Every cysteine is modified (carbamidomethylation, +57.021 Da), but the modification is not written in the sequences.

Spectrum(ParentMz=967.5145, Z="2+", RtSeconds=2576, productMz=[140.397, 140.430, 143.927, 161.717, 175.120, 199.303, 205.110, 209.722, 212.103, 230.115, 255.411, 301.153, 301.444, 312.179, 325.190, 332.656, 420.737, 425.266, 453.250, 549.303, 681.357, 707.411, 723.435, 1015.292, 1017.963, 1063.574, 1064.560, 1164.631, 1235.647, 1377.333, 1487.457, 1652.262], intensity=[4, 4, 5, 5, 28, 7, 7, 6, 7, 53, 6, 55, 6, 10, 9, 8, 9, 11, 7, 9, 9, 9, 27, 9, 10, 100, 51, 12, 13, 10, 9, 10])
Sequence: TQALGLDATPQDQAVLHR
Probability: 99%
Modified residues: none; Chemical formula: C82H136N26O28; Calculated monoisotopic mass: 1933.0017 Da; Error: +6.6 ppm; Share of listed intensity explained: 63%; Bonds covered: 9 of 17; Protein match: Protein unc-45 homolog A (UNC45A, Q9H3U1); Location: 45-62
Fragment annotation:
175.120 y(1)
212.103 b(2)-H2O
230.115 b(2)
301.153 b(3)
312.179 y(2)
425.266 y(3)
453.250 b(5)-H2O
681.357 b(7)-H2O
723.435 y(6)
1063.574 y(9)
1164.631 y(10)
1235.647 y(11)

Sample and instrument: Sampled organism(s): Homo sapiens. Ions fragmented via HCD.